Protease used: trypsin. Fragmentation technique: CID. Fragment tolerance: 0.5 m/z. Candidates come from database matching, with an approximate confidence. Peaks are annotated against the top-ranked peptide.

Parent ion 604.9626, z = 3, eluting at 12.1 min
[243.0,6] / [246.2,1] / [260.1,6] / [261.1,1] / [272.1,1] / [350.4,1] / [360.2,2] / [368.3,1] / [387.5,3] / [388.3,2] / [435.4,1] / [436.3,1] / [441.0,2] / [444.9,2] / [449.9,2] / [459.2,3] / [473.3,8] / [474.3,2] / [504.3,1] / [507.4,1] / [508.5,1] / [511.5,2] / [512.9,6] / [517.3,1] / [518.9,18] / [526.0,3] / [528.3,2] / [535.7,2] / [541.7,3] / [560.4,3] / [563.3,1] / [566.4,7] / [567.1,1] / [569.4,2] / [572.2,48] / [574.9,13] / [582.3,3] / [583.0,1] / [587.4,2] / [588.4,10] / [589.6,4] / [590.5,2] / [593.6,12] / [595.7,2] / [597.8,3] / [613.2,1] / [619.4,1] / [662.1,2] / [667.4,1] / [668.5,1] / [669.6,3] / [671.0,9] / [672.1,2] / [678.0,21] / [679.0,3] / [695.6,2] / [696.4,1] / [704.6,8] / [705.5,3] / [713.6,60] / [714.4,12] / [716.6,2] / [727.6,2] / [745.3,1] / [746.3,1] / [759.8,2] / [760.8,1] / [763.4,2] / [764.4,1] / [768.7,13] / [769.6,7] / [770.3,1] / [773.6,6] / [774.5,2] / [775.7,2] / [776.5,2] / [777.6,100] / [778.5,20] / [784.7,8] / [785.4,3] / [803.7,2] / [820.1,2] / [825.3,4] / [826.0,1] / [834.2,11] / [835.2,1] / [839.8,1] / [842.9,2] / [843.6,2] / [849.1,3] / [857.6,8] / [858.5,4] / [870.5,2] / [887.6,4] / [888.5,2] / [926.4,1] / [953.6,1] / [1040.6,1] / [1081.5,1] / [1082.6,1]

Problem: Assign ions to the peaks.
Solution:
ion	m/z
y4	473.3
y5 +D	588.4
y7 +GK	773.6
y8 +N	887.6
y9++ +Y	526.0
y10++ +S	569.4
y11++ +G	597.8
y12++ +C(cam)	678.0
y13++ +A	713.6
y14++ +K	777.6
y14+++	518.9
y15++ +C(cam)	857.6
y15+++	572.2
b2 +VC(cam)	260.1
b4 +KA	459.2
b7 +C(cam)GS	763.4
b12++	671.0
b13++ +I	727.6
b15++ +NV	834.2
y14-H2O++ or y14-NH3++	768.7
y4 iso1	474.3
y5 iso1	589.6
b7 iso1	764.4
y7 iso1	774.5
y8 iso1	888.5

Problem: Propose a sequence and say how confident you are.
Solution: VC(cam)KAC(cam)GSYNGKDINVK
Match confidence: almost certain

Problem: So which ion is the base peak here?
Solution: The ion y14++ accounts for m/z 777.6: the last 14 residues (KACGSYNGKDINVK), charge 2+.

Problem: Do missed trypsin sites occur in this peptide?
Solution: After K3 and K11; 2 in total.

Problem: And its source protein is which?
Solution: Large ribosomal subunit protein bL32 (rpmF, O34687), residues 42 to 57.

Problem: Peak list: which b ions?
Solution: b2, b4, b7, b12, b13 and b15.